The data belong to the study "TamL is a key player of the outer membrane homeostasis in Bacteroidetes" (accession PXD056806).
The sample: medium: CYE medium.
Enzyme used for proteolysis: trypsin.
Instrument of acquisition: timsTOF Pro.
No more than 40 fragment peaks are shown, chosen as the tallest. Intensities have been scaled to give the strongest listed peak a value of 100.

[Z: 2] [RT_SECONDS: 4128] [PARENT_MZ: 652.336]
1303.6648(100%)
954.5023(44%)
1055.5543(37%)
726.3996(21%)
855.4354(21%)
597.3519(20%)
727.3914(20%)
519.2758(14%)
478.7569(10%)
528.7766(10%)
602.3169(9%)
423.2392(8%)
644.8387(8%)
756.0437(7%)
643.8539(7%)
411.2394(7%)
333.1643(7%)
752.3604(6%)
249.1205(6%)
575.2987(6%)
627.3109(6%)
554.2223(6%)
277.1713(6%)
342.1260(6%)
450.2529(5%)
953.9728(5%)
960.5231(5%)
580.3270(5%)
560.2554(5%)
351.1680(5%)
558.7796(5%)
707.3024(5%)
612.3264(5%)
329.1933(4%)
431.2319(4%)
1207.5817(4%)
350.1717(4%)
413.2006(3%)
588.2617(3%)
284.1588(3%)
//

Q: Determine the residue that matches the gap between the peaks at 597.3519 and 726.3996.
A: Gap 129.0477: glutamate (E), residue mass 129.0426.

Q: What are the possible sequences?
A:
  TFTVEEFFKR [secure]

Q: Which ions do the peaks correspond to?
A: 1303.6648 -> p; 954.5023 -> y7; 1055.5543 -> y8; 726.3996 -> y5; 855.4354 -> y6; 597.3519 -> y4; 519.2758 -> y8-H2O 2+; 423.2392 -> internal FFK; 249.1205 -> b2; 580.3270 -> y4-NH3; 431.2319 -> b4-H2O; 350.1717 -> b3

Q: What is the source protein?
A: FAD-binding oxidoreductase (SAMN05444388_102371, A0A1M5J458), residues 838 to 847 (shared; other genes: 2).

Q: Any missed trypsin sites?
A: The chain stayed uncut after K9, which makes 1.

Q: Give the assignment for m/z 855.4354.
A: m/z 855.4354 is identified as y6, representing the last 6 residues (EEFFKR), charge 1+.

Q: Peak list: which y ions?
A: y4, y5, y6, y7 and y8.